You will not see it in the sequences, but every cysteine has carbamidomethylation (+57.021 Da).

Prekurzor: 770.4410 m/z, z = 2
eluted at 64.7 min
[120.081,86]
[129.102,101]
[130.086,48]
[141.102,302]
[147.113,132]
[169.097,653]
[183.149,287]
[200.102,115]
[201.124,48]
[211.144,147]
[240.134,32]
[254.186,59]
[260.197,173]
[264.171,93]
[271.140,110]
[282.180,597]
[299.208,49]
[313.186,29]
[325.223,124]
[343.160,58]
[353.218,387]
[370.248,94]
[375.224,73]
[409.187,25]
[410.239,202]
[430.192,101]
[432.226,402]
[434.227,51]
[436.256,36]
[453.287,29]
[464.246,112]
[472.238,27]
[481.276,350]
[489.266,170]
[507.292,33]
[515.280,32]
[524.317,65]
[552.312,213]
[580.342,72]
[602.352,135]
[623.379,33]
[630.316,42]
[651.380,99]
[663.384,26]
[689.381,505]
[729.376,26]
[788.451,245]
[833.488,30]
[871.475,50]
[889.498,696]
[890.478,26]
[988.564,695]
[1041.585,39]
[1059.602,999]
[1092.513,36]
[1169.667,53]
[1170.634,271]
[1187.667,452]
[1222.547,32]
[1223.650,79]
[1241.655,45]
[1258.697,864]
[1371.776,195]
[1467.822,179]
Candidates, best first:
#1 APIAQAVTVSLNDLK [99%]
Chemical formula: C68H118N18O22
Calculated monoisotopic mass: 1538.8668 Da
Error: +0.4 ppm
Cleavages seen: 13 of 14
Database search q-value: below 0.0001
Protein match: Clavaminate synthase-like protein (SMACR_05800, A0A8S8ZLS0)
Protein positions: 2-16
Organism: Sordaria macrospora
Stretches of unproven order: A1-P2
Identified fragments: y1-H2O+ 129.102; y1-NH3+ 130.086; a2+ 141.102; y1+ 147.113; b2+ 169.097; int. PI-CO 183.149; int. AQ 200.102; int. VT 201.124; int. PI 211.144; a3+ 254.186; y2+ 260.197; b3-H2O+ 264.171; int. AQA 271.140; b3+ 282.180; int. IAQ 313.186; a4+ 325.223; int. LND 343.160; b4+ 353.218; y3+ 375.224; int. PIAQ 410.239; int. SLND 430.192; b5-NH3+ 464.246; y4-NH3+ 472.238; b5+ 481.276; y4+ 489.266; a6+ 524.317; b6+ 552.312; int. PIAQAV 580.342; y5+ 602.352; b7+ 651.380; y6+ 689.381; y7+ 788.451; b9-H2O+ 833.488; y8+ 889.498; y9+ 988.564; y10-H2O+ 1041.585; y10+ 1059.602; y11-NH3+ 1170.634; y11+ 1187.667; y12+ 1258.697; y13+ 1371.776

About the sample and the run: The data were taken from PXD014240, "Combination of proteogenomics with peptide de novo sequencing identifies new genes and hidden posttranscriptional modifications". Species sampled: Sordaria macrospora. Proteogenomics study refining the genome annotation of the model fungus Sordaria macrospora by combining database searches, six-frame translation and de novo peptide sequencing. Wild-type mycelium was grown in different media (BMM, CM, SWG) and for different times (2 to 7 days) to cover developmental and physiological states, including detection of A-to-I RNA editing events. The protein sample was treated with trypsin for digestion.